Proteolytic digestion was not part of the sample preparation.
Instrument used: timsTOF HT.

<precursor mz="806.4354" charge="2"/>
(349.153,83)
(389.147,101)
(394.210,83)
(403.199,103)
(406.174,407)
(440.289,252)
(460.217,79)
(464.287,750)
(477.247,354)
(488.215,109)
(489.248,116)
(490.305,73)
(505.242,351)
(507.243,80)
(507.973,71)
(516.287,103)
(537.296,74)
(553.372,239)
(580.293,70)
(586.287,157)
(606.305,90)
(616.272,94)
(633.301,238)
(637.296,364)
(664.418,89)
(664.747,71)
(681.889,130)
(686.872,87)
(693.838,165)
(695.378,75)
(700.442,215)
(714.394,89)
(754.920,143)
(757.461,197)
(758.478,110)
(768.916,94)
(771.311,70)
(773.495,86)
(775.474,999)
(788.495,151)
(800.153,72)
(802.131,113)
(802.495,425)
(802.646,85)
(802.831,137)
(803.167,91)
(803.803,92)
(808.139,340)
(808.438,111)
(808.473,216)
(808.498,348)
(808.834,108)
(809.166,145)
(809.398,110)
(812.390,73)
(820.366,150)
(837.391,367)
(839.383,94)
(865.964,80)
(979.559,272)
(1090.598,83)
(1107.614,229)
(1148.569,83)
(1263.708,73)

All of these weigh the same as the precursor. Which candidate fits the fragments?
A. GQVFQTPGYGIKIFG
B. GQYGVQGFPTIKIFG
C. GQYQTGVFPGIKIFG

Option B, GQYGVQGFPTIKIFG.

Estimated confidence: almost certain
Interpreted peaks: b3 (349.153) | b4-NH3 (389.147) | int. GFPT (403.199) | b4 (406.174) | int. PTIK (440.289) | y4 (464.287) | a5 (477.247) | b5-NH3 (488.215) | b5 (505.242) | int. PTIKI (553.372) | b6-NH3 (616.272) | b6 (633.301) | b13-NH3²⁺ (686.872) | b13²⁺ (695.378) | int. PTIKIF (700.442) | y7-H2O (757.461) | b14²⁺ (768.916) | y7 (775.474) | a8 (809.398) | b8-NH3 (820.366) | b8 (837.391) | y9 (979.559) | y10-NH3 (1090.598) | y10 (1107.614) | b11 (1148.569) | y12 (1263.708)